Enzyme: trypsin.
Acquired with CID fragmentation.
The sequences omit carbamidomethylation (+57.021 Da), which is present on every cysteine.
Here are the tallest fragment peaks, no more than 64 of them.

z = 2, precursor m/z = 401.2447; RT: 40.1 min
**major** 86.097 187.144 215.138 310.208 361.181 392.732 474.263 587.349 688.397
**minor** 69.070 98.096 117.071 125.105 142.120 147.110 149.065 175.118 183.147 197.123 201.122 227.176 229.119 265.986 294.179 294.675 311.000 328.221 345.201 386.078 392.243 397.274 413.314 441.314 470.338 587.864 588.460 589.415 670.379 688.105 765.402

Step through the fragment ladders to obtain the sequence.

The precursor is at m/z 401.2447, its charge is 2+, and its neutral mass is 800.475 Da.

We read the y series from the C-terminus, starting from water plus a proton (19.018):
y1 175.118: +156.100 = R
y 361.181: +186.063 = possibly W, or A + D, or E + G (order not shown)
y 474.263: +113.082 = L/I
y 587.349: +113.086 = L/I
y 688.397: +101.048 = T
Last y ion to whole peptide (MH+): 113.09 = L/I

b ions, from the N-terminus, starting at a proton (1.007):
b2 215.138: +214.131 = possibly L/I + T (order not shown)
b3 328.221: +113.083 = L/I

So far the sequence reads LTLL[186.063 Da]R, with masses in place of the unread parts. L stands for leucine or isoleucine, which have the same mass.

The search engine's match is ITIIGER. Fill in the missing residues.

GE accounts for the 186.063 gap (calc. 186.064).
The peptide's calculated mass is 800.476 Da.

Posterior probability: 99%
Fragment matches: 86.097 (L/I immonium), 175.118 (y_1), 187.144 (a_2), 215.138 (b_2), 227.176 (int(II)), 294.179 (y_5^2), 310.208 (b_3-H2O), 328.221 (b_3), 361.181 (y_3), 392.243 (prec-H2O^2), 392.732 (prec-NH3^2), 474.263 (y_4), 587.349 (y_5), 670.379 (y_6-H2O), 688.397 (y_6)